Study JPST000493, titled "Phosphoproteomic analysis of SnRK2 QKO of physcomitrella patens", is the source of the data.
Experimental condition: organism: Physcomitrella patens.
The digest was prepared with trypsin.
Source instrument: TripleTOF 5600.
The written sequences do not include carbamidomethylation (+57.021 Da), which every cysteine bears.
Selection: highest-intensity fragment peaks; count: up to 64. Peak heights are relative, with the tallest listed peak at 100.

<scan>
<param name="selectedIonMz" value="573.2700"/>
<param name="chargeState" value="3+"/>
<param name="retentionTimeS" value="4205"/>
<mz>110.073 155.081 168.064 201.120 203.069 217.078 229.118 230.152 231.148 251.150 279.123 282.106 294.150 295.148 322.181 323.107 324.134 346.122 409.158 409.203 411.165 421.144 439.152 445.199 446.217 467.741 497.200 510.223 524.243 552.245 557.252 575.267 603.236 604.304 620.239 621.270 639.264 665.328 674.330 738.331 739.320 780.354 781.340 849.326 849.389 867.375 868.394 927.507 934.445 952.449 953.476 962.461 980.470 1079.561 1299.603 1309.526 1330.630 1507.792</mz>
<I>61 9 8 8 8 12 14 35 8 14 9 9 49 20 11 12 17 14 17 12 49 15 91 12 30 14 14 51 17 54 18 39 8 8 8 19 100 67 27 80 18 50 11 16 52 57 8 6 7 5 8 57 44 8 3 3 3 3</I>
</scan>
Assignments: y2 at 294.150 | y4 at 510.223 | y5 at 639.264 | y6 at 738.331 | b4 at 439.152 | b5 at 552.245 | b6 at 665.328 | b7 at 780.354 | b8 at 867.375 | b9 at 980.470 | y2-64 at 230.152 | y10-17^2+ at 575.267 | b4-18 at 421.144 | b8-18 at 849.389 | b9-18 at 962.461 | a2 at 203.069 | a4 at 411.165 | a5 at 524.243 | int(LD) at 229.118 | int(HL) at 251.150 | immonium H at 110.073
Best match: DDAHLLDSLVETDM[Oxidation]K
Posterior probability: 0.99
Mods: oxidation on M14 | Error: +0.3 ppm | Explained intensity: 70% | Cleavages seen: 9 of 14 | Residues whose order the peaks leave open: D1-H4, T12-D13, M14-K15